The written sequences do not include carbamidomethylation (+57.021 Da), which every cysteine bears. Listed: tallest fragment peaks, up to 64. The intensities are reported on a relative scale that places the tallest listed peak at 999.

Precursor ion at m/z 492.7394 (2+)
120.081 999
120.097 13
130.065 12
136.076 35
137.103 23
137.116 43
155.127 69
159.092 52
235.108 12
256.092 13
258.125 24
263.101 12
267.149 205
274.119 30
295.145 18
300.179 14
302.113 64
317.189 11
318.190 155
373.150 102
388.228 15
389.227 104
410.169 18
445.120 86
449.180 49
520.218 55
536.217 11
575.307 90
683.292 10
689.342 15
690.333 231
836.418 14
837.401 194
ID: FFDWAYK[Label:13C(6)15N(2)] - high
Mods: a heavy SILAC label on K7
Chemical formula: C45[13C]6H61N7[15N]2O11
Monoisotopic mass: 983.4633 Da
Bond coverage: 6 of 6
Protein: Phosphate-binding protein PstS (pstS, P0AG82)
Residues: 301-307
Species: Escherichia coli
Peak assignments:
* 120.08 = immonium F
* 136.08 = immonium Y
* 137.12 = y1-H2O
* 155.13 = y1
* 159.09 = immonium W
* 235.11 = internal-AY
* 258.13 = internal-WA
* 263.10 = internal-FD
* 267.15 = a2
* 274.12 = internal-DW-CO
* 295.15 = b2
* 300.18 = y2-H2O
* 302.11 = internal-DW
* 318.19 = y2
* 373.15 = internal-DWA
* 389.23 = y3
* 410.17 = b3
* 449.18 = internal-FDW
* 520.22 = internal-FDWA
* 536.22 = internal-DWAY
* 575.31 = y4
* 690.33 = y5
* 837.40 = y6

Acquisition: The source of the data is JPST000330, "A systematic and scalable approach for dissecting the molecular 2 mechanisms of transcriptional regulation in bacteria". The origin of the sample is Escherichia coli. Protease: trypsin. Recorded with HCD fragmentation (instrument: LTQ Orbitrap Elite).